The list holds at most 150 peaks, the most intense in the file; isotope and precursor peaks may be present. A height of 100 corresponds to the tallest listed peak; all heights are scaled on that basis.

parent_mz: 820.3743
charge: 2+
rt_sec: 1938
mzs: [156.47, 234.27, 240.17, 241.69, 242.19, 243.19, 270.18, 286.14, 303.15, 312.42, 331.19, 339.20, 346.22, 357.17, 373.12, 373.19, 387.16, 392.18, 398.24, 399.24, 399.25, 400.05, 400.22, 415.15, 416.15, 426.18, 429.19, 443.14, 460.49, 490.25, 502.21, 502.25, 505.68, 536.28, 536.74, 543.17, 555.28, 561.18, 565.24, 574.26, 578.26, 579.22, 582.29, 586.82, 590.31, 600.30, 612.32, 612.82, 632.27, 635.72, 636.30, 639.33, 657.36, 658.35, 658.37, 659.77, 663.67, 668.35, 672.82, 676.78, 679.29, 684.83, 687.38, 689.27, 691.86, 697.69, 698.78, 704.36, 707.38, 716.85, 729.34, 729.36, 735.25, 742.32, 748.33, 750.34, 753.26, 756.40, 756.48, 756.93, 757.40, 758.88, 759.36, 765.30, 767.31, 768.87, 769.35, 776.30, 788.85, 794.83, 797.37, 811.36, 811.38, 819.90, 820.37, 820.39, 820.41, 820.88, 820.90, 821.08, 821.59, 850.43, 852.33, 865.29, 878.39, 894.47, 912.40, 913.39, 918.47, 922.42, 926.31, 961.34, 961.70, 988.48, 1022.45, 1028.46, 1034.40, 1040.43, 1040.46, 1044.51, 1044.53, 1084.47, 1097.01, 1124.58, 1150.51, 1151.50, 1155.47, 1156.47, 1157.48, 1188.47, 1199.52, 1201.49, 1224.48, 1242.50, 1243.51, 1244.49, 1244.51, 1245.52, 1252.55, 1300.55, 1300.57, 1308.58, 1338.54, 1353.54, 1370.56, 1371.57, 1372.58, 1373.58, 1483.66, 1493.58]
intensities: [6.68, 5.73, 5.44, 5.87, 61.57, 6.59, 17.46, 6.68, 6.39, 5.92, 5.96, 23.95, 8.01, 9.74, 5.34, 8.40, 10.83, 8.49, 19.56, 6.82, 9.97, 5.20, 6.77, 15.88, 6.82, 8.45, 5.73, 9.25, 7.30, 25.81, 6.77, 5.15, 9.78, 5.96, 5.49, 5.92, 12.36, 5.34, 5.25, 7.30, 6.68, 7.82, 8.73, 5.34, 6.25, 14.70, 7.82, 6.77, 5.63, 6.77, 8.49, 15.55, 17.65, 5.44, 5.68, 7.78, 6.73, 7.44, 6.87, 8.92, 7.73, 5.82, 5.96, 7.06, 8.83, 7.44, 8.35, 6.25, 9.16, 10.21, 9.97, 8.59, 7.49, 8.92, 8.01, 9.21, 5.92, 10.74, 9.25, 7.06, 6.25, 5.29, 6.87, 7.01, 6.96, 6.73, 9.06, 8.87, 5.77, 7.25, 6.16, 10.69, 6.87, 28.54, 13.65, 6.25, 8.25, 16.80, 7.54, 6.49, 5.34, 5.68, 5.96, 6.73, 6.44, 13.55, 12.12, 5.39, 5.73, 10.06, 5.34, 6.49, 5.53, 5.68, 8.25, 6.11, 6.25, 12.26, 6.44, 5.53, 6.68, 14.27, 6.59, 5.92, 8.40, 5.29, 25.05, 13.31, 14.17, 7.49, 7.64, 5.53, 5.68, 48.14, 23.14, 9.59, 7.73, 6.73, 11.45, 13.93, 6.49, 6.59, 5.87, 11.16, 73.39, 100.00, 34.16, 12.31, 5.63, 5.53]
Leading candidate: (cam)-VLQSDEYEEVEDK
Reliability: likely, 80%
Could also be: something unlisted, unlikely, 20%
Identified fragments: 1371.57 = y11 13C; 1370.56 = y11; 242.19 = a2; 1242.50 = y10; 1372.58 = y11 13C2; 490.25 = y4; 1155.47 = y9; 1243.51 = y10 13C; 398.24 = b3; 270.18 = b2; 820.88 = p^2 13C; 600.30 = b5; 1157.48 = y9 13C2; 820.37 = p^2; 1156.47 = y9 13C; 1373.58 = y11 13C3; 1040.43 = y8; 1353.54 = y11-NH3; 811.36 = p-H2O^2; 729.34 = b6; 676.78 = y11-H2O^2; 742.32 = y12^2; 582.29 = b5-H2O; 1150.51 = b9; 748.33 = y6; 1244.51 = y10 13C2; 399.24 = b3 13C; 1245.52 = y10 13C3; 243.19 = a2 13C; 1224.48 = y10-H2O; 1483.66 = y12

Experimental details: Sample organism: Homo sapiens. Sample conditions: strain: FreeStyle 293-F; material: cells; treatment: vehicle (DMSO); time: 10 min. Peptides were generated by digestion with trypsin.